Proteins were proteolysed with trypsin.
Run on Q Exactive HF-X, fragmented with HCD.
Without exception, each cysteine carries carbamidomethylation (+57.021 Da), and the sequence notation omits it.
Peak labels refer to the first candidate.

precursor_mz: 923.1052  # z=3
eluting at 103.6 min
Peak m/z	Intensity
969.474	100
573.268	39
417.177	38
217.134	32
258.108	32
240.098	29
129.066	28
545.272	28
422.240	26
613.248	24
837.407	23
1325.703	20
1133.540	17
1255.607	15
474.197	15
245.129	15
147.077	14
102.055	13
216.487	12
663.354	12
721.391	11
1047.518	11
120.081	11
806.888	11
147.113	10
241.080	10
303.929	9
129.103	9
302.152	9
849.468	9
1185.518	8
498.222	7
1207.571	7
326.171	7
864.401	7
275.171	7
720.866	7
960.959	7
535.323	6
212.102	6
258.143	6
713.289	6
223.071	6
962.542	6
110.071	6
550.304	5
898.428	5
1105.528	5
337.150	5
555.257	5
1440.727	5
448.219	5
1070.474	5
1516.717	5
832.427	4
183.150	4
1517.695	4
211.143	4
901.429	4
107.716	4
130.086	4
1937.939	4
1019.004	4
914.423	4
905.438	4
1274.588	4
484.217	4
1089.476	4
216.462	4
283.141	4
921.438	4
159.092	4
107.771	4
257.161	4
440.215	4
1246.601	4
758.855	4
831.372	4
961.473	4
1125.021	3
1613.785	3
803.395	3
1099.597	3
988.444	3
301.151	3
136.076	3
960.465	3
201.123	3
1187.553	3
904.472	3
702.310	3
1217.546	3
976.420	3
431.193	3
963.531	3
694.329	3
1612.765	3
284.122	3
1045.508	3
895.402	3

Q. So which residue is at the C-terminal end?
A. Lysine (K)

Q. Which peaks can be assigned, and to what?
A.
y1 +K: 147.11
y2 +Q: 275.17
y3 +F: 422.24
y4 +I: 535.32
y6 +QW: 849.47
y7 +I: 962.54
y8 +H: 1099.60
y8^2: 550.30
y10 +PE: 1325.70
y10^2: 663.35
y11 +D: 1440.73
y11^2: 720.87
y13 +GD: 1612.77
y13^2: 806.89
y14^2 +D: 864.40
y16 +PL: 1937.94
y16^2: 969.47
y17^2 +V: 1019.00
y18^2 +G: 1047.52
y20^2 +GD: 1133.54
y22^2 +PF: 1255.61
y22^3: 837.41
b2 +EQ: 258.11
y1-H2O: 129.10
y1-NH3: 130.09
y2-H2O: 257.16
y2-NH3: 258.14
y6-NH3: 832.43
y16-H2O^2: 960.47
y16-NH3^2: 960.96
y20-NH3^2: 1125.02
y22-H2O^2: 1246.60
b2-H2O: 240.10
b2-NH3: 241.08
b3-H2O: 337.15
b4-H2O: 484.22
b7-H2O: 713.29
a1: 102.06
PL-CO internal: 183.15
PL internal: 211.14
PF-CO internal: 217.13
PF internal: 245.13
PFG internal: 302.15
PLD internal: 326.17
PFGD internal: 417.18
PFGDG internal: 474.20
PLDGD internal: 498.22
PFGDGV internal: 573.27
PLDGDD internal: 613.25
immonium H: 110.07
immonium F: 120.08
immonium W: 159.09

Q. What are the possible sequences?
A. {"EQPFGDGVPLDGDDPEHIQWIFQK": "high, 99%"}